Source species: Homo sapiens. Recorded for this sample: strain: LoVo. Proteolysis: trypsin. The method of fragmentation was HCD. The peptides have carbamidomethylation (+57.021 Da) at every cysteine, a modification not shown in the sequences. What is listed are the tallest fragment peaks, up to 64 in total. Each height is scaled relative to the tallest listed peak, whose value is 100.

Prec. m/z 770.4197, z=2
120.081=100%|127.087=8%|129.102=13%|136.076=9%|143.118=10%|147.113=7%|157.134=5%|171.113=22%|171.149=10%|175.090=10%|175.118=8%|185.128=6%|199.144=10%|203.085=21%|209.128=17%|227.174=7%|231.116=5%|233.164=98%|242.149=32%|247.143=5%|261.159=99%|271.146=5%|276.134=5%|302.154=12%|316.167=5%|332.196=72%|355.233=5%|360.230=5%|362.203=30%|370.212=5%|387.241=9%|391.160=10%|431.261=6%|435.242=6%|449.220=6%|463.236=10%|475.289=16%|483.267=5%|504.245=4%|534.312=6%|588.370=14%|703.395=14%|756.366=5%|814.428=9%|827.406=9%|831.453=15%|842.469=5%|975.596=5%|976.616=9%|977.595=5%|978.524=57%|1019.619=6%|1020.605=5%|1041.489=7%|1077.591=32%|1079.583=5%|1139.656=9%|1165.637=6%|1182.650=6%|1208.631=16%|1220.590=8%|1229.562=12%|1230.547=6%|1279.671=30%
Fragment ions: 147.113: y1+ | 362.203: y3+ | 475.289: y4+ | 588.370: y5+ | 703.395: y6+ | 831.453: y7+ | 978.524: y8+ | 1077.591: y9+ | 1208.631: y10+ | 261.159: b2+ | 332.196: b3+ | 463.236: b4+ | 1279.671: b11+ | 129.102: y1-H2O+ | 814.428: y7-NH3+ | 233.164: a2+ | 435.242: a4+ | 157.134: int. LA-CO | 175.090: int. AM-CO | 185.128: int. LA | 203.085: int. AM | 227.174: int. LL | 231.116: int. MV | 247.143: int. VF | 276.134: int. FQ | 302.154: int. AMV | 316.167: int. LAM | 391.160: int. FQD | 449.220: int. AMVF | 504.245: int. FQDL | 120.081: Imm-F
Proposed peptide: FLAMVFQDLLTNK
Match probability: 99%
PTMs: none; Formula: C72H114N16O19S; Calculated monoisotopic mass: 1538.8167 Da; Mass error: +5.3 ppm; Intensity explained: 73%; Bond coverage: 11 of 12; From protein: Integrator complex subunit 1 (INTS1, Q8N201); Location: 476-488; Order not shown by the fragments: F1-L2